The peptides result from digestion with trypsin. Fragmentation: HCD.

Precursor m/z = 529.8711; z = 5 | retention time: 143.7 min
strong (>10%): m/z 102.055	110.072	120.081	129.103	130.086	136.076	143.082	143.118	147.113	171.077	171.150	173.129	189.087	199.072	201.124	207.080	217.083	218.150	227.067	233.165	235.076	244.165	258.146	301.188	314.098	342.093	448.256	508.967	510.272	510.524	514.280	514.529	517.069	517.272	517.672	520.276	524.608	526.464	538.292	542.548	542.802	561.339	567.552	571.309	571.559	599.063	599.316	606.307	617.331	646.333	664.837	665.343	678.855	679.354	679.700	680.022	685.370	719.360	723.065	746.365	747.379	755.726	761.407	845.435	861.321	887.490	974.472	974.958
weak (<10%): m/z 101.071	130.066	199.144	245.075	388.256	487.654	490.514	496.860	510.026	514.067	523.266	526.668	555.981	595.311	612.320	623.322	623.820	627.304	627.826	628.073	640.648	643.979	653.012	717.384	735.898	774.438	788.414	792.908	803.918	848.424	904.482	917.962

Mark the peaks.
y1	147.11
y2	244.17
y3	301.19
y4	448.26
y5	561.34
y16+++	653.01
y17+++	685.37
y18+++	723.07
y19+++	761.41
b2	235.08
b16++	974.47
y1-H2O	129.10
y1-NH3	130.09
y13-H2O++	774.44
b2-CH4SO	171.08
a2	207.08
p-CH4SO^5	517.07
p-NH3^5	526.46
imm Q	101.07
imm E	102.06
imm H	110.07
imm F	120.08
imm Y	136.08
p-CH4SO^5 iso1	517.27
p-NH3^5 iso1	526.67

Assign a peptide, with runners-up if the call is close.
{"M[+15.9949]SEDLPYEVRRAQEINHLFGPK": "95%"}

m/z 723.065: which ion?
You are looking at y18+++ at m/z 723.065, which corresponds to the last 18 residues (LPYEVRRAQEINHLFGPK), charge 3+.

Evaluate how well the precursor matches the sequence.
That is an error of +4.7 ppm, since the calculated m/z is 529.8686.